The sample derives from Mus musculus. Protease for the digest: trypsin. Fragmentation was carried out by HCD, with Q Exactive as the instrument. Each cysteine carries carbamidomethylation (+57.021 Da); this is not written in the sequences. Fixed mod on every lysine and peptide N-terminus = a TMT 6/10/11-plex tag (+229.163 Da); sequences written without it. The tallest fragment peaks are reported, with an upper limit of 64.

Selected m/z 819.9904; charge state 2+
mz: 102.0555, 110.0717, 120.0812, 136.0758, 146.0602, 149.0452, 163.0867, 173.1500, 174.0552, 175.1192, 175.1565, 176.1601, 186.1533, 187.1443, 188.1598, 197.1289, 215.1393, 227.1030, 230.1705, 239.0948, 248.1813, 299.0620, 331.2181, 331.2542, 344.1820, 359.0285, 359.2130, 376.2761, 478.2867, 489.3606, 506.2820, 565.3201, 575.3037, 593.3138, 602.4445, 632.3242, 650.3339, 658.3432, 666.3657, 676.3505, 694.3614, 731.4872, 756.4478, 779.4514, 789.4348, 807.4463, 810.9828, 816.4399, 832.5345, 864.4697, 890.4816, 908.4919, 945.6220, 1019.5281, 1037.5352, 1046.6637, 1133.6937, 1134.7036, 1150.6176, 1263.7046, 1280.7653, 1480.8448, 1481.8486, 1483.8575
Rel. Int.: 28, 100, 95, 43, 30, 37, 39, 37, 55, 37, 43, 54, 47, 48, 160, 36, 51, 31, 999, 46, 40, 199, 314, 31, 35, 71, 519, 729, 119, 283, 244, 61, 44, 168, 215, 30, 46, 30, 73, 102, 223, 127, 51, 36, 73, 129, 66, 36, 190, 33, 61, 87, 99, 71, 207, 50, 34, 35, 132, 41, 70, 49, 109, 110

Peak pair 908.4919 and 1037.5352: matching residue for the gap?
Spacing 129.0433 -> glutamate (E), residue mass 129.0426.

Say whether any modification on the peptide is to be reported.
None.

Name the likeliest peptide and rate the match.
EFSTLTELLK
Reliability: very strong, 99%
Competing matches: none

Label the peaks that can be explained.
tag ion (230.17); y(1) (376.28); b(1) (359.21); a(1) (331.22); y(2) (489.36); b(2) (506.28); b(4) (694.36); y(3) (602.44); b(7) (1037.54); y(5) (832.53); b(3) (593.31); b(8) (1150.62); b(5) (807.45); y(4) (731.49); a(2) (478.29); b(4)-H2O (676.35); y(6) (945.62); imm. F (120.08); b(6) (908.49); a(4) (666.37); b(5)-H2O (789.43); b(7)-H2O (1019.53); y(9) (1280.77); p-H2O(2+) (810.98); a(3) (565.32); b(6)-H2O (890.48); internal TL (215.14); y(7) (1046.66); internal TL-CO (187.14); b(3)-H2O (575.30); b(9) (1263.70); a(5) (779.45); internal TL-H2O (197.13); internal LTE (344.18); y(8)+i (1134.70); y(8) (1133.69); imm. E (102.06)

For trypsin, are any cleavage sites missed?
There are none.

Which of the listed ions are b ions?
b1, b2, b3, b4, b5, b6, b7, b8 and b9.

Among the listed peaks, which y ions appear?
y1, y2, y3, y4, y5, y6, y7, y8 and y9.

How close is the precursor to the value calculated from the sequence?
The computed m/z is 819.9896; the error is therefore +1.0 ppm.